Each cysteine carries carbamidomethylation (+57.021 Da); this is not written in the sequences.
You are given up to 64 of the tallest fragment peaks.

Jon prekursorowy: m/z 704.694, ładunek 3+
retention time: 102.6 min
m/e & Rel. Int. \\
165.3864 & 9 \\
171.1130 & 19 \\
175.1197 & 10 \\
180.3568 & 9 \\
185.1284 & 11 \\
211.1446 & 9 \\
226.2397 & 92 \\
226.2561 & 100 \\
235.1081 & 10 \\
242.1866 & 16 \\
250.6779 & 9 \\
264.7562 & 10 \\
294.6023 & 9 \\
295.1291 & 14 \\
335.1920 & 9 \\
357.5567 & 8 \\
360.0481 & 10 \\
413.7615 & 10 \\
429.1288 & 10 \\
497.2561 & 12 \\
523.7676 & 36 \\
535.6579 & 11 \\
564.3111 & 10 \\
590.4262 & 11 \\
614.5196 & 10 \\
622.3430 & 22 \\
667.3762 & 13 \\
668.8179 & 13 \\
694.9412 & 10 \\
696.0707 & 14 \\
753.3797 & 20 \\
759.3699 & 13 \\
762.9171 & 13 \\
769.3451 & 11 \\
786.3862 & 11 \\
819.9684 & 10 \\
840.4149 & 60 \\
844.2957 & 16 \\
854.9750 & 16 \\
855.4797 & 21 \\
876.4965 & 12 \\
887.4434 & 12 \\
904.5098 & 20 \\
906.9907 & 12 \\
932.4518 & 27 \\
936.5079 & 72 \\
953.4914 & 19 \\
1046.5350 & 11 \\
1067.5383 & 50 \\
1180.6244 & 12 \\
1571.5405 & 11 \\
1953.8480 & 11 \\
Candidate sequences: {"AVATEAGANFINISMSSITSK": 0.90}
Formula: C90H150N24O32S
Intensity explained: 24%
Precursor neutral mass: 2111.060 Da
Order taken from the database: A1-V2, A3-F10, S16-I18, T19-K21
Peak identities: 171.1130 -> b2; 335.1920 -> y3; 622.3430 -> y6; 753.3797 -> y7; 840.4149 -> y8; 932.4518 -> b10; 953.4914 -> y9; 1067.5383 -> y10; 1180.6244 -> y11

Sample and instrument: The sample originates from Arabidopsis thaliana. Conditions of this sample: strain: Col-0; genotype: wild type; material: shoot; treatment: abscisic acid (ABA); dose: 50 µM; time: 90 min; extract: phosphopeptide enrichment (HAMMOC). Digested with trypsin. Spectra from Q Exactive, fragmentation method HCD.